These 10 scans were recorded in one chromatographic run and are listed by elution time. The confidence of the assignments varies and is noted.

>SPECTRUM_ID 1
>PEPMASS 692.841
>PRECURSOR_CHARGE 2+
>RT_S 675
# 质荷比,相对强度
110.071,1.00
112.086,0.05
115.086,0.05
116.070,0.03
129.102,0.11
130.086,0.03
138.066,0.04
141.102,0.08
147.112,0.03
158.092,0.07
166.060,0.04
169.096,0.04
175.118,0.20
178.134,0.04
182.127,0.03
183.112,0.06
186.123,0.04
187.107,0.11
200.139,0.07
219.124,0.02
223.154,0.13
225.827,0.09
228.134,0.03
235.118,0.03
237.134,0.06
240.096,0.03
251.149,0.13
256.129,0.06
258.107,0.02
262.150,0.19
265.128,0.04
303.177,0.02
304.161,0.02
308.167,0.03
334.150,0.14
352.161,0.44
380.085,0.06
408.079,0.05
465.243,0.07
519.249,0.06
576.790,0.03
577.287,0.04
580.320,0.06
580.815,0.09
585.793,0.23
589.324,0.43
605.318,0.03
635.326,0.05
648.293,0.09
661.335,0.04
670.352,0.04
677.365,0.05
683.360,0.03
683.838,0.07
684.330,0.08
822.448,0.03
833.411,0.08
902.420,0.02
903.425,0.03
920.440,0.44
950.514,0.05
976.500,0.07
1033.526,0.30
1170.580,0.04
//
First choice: DVHLSK[+57.0215]EQESR
Est. probability: 75%
Could also be: none found
Precursor neutral mass: 1383.667 Da
Assignments:
y1	175.118
y2	262.150
y4	519.249
y5	648.293
y6	833.411
y7	920.440
y8	1033.526
y9	1170.580
y9 2+	585.793
y10 2+	635.326
b3	352.161
b4	465.243
y1-NH3	158.092
y7-H2O	902.420
y7-NH3	903.425
y9-H2O 2+	576.790
y9-NH3 2+	577.287
b3-H2O	334.150
a2	187.107
p-H2O 2+	683.838
p-NH3 2+	684.330
internal-HL-CO	223.154
internal-VH	237.134
internal-EQ-H2O	240.096
internal-HL	251.149
internal-EQ	258.107
imm H	110.071
imm R-NH3	112.086

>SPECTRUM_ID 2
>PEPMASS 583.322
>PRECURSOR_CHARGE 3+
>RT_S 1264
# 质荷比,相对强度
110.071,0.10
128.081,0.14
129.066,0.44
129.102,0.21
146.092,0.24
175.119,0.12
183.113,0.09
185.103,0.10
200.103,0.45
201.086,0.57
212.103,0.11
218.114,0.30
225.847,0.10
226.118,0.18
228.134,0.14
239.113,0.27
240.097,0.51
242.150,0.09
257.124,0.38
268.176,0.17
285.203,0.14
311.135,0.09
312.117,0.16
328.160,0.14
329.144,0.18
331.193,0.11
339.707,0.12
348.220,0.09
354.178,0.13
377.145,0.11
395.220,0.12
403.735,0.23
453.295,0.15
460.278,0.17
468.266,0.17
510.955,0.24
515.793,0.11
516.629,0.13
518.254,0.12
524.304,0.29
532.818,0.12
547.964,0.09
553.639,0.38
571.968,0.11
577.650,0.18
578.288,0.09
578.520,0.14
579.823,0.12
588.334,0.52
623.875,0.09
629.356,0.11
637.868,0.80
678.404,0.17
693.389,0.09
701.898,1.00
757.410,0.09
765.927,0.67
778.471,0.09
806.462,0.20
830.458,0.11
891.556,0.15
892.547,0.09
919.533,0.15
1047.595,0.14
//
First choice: KRPAPQQIQQVQQQA
Est. probability: 99%
Could also be: none found
Share of listed intensity explained: 62%
Precursor neutral mass: 1746.944 Da
Specificity: one end was not made by the enzyme
Assignments:
y2	218.114
b2	285.203
b4	453.295
b6	678.404
b6 2+	339.707
b7	806.462
b7 2+	403.735
b8 2+	460.278
b9	1047.595
b9 2+	524.304
b10 2+	588.334
b11 2+	637.868
b12 2+	701.898
b13 2+	765.927
y2-H2O	200.103
y2-NH3	201.086
y3-H2O	328.160
y3-NH3	329.144
b2-NH3	268.176
b6-NH3 2+	331.193
b7-NH3 2+	395.220
b9-NH3 2+	515.793
b10-NH3 2+	579.823
b11-NH3 2+	629.356
b12-NH3 2+	693.389
b13-NH3 2+	757.410
a7	778.471
p-NH3 3+	577.650
internal-PQ	226.118
internal-QV	228.134
internal-QI	242.150
internal-QQ	257.124
internal-PQQ	354.178

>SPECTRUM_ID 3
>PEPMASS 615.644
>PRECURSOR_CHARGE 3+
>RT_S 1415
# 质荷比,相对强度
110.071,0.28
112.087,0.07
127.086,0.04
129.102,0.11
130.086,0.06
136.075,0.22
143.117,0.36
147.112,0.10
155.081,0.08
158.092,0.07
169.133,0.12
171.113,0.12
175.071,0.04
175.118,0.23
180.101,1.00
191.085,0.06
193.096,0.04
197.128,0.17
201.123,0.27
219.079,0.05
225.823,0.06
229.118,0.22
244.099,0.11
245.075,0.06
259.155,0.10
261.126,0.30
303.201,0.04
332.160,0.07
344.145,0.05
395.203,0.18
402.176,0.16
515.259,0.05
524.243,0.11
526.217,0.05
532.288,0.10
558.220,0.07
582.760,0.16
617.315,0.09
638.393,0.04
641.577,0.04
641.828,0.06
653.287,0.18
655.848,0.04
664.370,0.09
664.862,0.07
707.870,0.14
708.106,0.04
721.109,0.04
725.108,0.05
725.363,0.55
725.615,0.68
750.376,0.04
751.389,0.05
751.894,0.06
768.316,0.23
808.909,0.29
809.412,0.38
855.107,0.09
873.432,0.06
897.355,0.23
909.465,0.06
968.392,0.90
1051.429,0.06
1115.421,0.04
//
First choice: VEDSSS[-18.0106]NGQAHIHVVGVK
Est. probability: 25%
Could also be: VEDSS[-18.0106]SNGQAHIHVVGVK (prob. 5%)
The fragments leave the site open.
Precursor neutral mass: 1843.910 Da
Assignments for the leading candidate:
y1	147.112
y3	303.201
y6	638.393
y13 2+	664.370
y14 2+	707.870
y15 2+	751.389
y16 2+	808.909
y17 2+	873.432
b2	229.118
b3	344.145
y1-H2O	129.102
y1-NH3	130.086
y13-NH3 2+	655.848
a2	201.123
imm H	110.071
y15 2+ isotope	751.894
y16 2+ isotope	809.412

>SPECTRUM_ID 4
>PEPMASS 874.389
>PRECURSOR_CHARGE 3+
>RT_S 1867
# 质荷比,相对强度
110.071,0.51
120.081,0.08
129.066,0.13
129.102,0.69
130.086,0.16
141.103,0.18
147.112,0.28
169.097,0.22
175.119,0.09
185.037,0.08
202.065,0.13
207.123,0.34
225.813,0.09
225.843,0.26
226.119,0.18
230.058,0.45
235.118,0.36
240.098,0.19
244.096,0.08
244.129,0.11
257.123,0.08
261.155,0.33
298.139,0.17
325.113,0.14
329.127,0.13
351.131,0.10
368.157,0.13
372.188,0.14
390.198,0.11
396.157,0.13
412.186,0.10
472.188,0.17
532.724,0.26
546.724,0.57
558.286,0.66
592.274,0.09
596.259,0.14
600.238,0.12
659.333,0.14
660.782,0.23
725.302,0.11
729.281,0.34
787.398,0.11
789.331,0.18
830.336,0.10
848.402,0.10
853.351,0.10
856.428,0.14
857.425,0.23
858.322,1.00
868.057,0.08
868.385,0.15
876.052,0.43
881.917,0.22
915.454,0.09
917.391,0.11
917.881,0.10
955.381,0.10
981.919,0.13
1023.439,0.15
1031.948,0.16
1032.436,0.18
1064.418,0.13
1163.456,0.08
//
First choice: M[+15.9949]QVDQ[-17.0265]EEPHVEEQQQQTPAENK
Est. probability: 15%
Could also be: M[+15.9949]Q[-17.0265]VDQEEPHVEEQQQQTPAENK (prob. 10%); M[+15.9949]QVDQEEPHVEEQ[-17.0265]QQQTPAENK (prob. 5%); M[+15.9949]QVDQEEPHVEEQQ[-17.0265]QQTPAENK (prob. 5%)
The fragments leave the site open.
Precursor neutral mass: 2620.145 Da
Assignments for the leading candidate:
y1	147.112
y2	261.155
y3	390.198
y5	558.286
y6	659.333
y7	787.398
y8	915.454
y15 2+	881.917
b15 2+	917.881
b16 2+	981.919
b17 2+	1032.436
y1-H2O	129.102
y1-NH3	130.086
y2-NH3	244.129
y3-H2O	372.188
b4-H2O	472.188
b17-H2O 2+	1023.439
p-H2O 3+	868.385
internal-PAE	298.139
internal-PHVEE	592.274
imm H	110.071

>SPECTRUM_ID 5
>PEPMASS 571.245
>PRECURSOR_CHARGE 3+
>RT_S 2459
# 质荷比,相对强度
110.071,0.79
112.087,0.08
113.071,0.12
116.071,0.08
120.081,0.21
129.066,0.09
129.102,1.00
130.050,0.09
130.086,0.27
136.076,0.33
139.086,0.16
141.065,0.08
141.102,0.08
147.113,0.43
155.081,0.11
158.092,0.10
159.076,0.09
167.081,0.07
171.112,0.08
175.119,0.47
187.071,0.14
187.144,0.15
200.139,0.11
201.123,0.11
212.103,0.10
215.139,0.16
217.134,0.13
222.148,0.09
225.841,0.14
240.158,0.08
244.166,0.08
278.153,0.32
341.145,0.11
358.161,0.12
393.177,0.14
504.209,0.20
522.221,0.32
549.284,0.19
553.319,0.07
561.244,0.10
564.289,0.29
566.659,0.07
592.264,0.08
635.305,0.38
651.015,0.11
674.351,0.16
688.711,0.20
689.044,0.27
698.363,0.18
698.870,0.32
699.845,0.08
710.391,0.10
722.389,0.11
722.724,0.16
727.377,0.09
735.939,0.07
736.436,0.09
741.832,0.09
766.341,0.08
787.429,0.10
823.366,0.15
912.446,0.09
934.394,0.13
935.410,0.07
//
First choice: NDKYAGEE[-18.0106]GMIEDMK
Est. probability: 60%
Could also be: NDKYAGE[-18.0106]EGMIEDMK (prob. 30%)
The fragments leave the site open.
Precursor neutral mass: 1710.713 Da
Assignments for the leading candidate:
y1	147.113
y2	278.153
y3	393.177
y4	522.221
y5	635.305
y6	766.341
y7	823.366
y8	934.394
y13 2+	741.832
b5	592.264
y1-H2O	129.102
y1-NH3	130.086
b3-NH3	341.145
b4-NH3	504.209
internal-IED	358.161
imm Y	136.076

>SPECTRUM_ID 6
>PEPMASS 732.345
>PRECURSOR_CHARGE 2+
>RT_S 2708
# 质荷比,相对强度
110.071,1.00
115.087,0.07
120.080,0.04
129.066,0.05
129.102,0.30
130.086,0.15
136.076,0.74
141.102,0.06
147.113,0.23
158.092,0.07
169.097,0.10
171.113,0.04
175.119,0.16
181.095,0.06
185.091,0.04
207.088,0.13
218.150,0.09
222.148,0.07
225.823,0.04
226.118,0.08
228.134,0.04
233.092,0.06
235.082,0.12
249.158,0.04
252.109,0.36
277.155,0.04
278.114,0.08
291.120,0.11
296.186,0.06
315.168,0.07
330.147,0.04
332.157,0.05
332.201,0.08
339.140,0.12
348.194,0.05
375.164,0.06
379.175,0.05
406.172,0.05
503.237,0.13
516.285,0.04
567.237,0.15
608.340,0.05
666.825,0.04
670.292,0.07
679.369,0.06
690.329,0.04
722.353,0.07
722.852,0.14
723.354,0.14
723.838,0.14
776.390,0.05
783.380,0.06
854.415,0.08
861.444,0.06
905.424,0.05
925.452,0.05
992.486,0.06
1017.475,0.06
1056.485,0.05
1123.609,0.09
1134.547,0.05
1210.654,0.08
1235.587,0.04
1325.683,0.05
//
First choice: MPTTQETD[-18.0106]GFQVK
Est. probability: 35%
Could also be: MPTTQET[-18.0106]DGFQVK (prob. 30%)
The fragments leave the site open.
Precursor neutral mass: 1462.675 Da
Assignments for the leading candidate:
y1	147.113
y7	776.390
y8	905.424
y10	1134.547
y11	1235.587
y12 2+	666.825
b3	330.147
y1-H2O	129.102
y1-NH3	130.086
b6-H2O	670.292
p-NH3 2+	723.838
imm F	120.080

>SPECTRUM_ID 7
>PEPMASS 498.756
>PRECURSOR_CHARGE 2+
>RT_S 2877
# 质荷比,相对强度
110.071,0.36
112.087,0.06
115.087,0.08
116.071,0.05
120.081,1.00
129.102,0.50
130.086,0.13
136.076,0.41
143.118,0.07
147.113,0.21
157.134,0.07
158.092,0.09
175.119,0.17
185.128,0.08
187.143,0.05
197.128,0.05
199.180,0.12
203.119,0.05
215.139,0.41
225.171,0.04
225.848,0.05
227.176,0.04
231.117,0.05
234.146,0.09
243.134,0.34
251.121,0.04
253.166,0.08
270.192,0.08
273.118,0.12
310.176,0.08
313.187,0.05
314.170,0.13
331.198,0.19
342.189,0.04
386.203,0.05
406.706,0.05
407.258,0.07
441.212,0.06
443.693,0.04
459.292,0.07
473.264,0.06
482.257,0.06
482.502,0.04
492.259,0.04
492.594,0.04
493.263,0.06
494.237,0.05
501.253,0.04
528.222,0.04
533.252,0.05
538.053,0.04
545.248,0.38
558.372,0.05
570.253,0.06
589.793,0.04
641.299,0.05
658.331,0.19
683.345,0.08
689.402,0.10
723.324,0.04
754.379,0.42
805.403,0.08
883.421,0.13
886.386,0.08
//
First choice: LEALEMYK
Est. probability: 99%
Could also be: none found
Share of listed intensity explained: 37%
Precursor neutral mass: 995.497 Da
Specificity: one end was not made by the enzyme
Assignments:
y1	147.113
y2	310.176
y3	441.212
y4	570.253
y5	683.345
y6	754.379
y7	883.421
b2	243.134
b3	314.170
y1-H2O	129.102
y1-NH3	130.086
a2	215.139
imm Y	136.076

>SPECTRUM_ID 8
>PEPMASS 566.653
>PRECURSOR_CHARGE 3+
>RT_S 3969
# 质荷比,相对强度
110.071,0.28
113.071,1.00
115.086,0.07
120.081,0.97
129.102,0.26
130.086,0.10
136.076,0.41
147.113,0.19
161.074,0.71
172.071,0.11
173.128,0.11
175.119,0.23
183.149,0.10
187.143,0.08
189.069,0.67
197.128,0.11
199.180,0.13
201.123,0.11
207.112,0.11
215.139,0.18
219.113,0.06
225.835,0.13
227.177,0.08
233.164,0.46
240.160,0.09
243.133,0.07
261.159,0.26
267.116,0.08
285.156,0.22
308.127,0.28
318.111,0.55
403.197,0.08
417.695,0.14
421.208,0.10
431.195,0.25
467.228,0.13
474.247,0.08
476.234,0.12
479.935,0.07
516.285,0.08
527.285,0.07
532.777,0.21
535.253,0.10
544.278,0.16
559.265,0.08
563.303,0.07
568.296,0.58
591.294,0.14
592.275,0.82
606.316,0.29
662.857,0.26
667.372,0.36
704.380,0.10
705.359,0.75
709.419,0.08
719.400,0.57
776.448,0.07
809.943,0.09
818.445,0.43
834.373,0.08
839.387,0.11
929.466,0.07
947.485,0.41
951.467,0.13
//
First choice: FLLLSAHSH[+57.0215]FISLR
Est. probability: 20%
Could also be: FLLLSAH[+57.0215]SHFISLR (prob. 20%)
The fragments leave the site open.
Precursor neutral mass: 1696.937 Da
Assignments for the leading candidate:
y1	175.119
y8 2+	527.285
y10 2+	606.316
y11 2+	662.857
y12 2+	719.400
y12 3+	479.935
b2	261.159
a2	233.164
imm H	110.071
imm F	120.081

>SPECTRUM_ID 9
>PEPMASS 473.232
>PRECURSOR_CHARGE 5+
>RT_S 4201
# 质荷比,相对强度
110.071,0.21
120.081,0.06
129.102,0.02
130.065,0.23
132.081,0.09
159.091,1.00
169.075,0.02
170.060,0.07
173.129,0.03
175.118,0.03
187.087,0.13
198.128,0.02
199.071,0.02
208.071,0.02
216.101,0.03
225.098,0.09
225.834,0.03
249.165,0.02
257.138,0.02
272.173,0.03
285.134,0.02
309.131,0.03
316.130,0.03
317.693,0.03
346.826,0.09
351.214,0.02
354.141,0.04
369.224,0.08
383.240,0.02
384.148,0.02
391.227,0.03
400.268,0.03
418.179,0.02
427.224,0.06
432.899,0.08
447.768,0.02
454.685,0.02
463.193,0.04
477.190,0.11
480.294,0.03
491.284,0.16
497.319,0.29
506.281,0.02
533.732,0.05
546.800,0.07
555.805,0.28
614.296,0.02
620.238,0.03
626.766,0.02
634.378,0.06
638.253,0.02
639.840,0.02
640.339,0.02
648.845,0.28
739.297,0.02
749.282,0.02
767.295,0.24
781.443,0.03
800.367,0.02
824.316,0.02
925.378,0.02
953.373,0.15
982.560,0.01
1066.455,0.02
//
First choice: SHEGT[-18.0106]SGEWIWESLFHPPRK
Est. probability: 40%
Could also be: SHEGTS[-18.0106]GEWIWESLFHPPRK (prob. 35%); SHEGTSGE[-18.0106]WIWESLFHPPRK (prob. 5%)
The fragments leave the site open.
Precursor neutral mass: 2361.124 Da
Assignments for the leading candidate:
y3	400.268
y4	497.319
y4 2+	249.165
y5	634.378
y5 2+	317.693
y6	781.443
y6 2+	391.227
y7 2+	447.768
y8 2+	491.284
y9 2+	555.805
y10 2+	648.845
y10 3+	432.899
b2	225.098
b3	354.141
b7	638.253
b8	767.295
b8 2+	384.148
b9	953.373
b9 2+	477.190
b10	1066.455
b10 2+	533.732
b11 2+	626.766
y1-H2O	129.102
y3-NH3	383.240
y4-NH3	480.294
y9-H2O 2+	546.800
y10-H2O 2+	639.840
b7-H2O	620.238
b8-H2O	749.282
a8	739.297
a9	925.378
internal-FH-CO	257.138
internal-FH	285.134
internal-EW	316.130
internal-PPR	351.214
imm H	110.071
imm F	120.081
imm W	159.091
y10-H2O 2+ isotope	640.339

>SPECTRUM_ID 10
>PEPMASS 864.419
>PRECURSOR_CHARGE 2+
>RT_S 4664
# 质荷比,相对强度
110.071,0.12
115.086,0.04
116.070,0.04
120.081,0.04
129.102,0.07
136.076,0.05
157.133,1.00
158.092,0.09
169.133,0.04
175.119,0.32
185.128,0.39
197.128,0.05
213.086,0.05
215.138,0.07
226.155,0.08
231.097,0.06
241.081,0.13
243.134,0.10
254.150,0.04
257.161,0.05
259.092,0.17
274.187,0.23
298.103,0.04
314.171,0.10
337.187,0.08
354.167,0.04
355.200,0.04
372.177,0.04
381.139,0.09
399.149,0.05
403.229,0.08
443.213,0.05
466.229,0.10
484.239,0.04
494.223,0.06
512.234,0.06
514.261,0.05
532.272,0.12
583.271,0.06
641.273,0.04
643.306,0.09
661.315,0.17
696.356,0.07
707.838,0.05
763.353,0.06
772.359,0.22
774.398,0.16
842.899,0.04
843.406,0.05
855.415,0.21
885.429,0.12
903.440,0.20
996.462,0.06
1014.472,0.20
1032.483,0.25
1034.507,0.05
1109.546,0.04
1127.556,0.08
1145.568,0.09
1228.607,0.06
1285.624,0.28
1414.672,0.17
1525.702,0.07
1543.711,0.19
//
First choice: AIEEGTLEE[-18.0106]IEEEVR
Est. probability: 45%
Could also be: AIEEGTLE[-18.0106]EIEEEVR (prob. 30%); AIEEGT[-18.0106]LEEIEEEVR (prob. 15%)
The fragments leave the site open.
Precursor neutral mass: 1726.823 Da
Assignments for the leading candidate:
y1	175.119
y2	274.187
y3	403.229
y4	532.272
y5	661.315
y6	774.398
y7	885.429
y8	1014.472
y9	1127.556
y10	1228.607
y11	1285.624
y12	1414.672
y12 2+	707.838
y13	1543.711
y13 2+	772.359
b2	185.128
b3	314.171
b4	443.213
b8	843.406
y1-NH3	158.092
y2-NH3	257.161
y4-H2O	514.261
y8-H2O	996.462
y9-H2O	1109.546
y13-H2O	1525.702
y13-H2O 2+	763.353
b6-H2O	583.271
b7-H2O	696.356
a2	157.133
p-H2O 2+	855.415
internal-TL-H2O	197.128
internal-EE[-18.0106]-CO	213.086
internal-TL	215.138
internal-EE-CO	231.097
internal-EE[-18.0106]	241.081
internal-IE	243.134
internal-EE	259.092
internal-LEE[-18.0106]	354.167
internal-IEE	372.177

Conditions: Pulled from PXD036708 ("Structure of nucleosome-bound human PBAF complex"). This one is from Homo sapiens. Sample details: strain: Expi293F; material: purified recombinant PBAF complex bound to acetylated nucleosome; treatment: DSS cross-linking with ADP-BeF3. Digestion: trypsin. Instrument and fragmentation method: Q Exactive, HCD.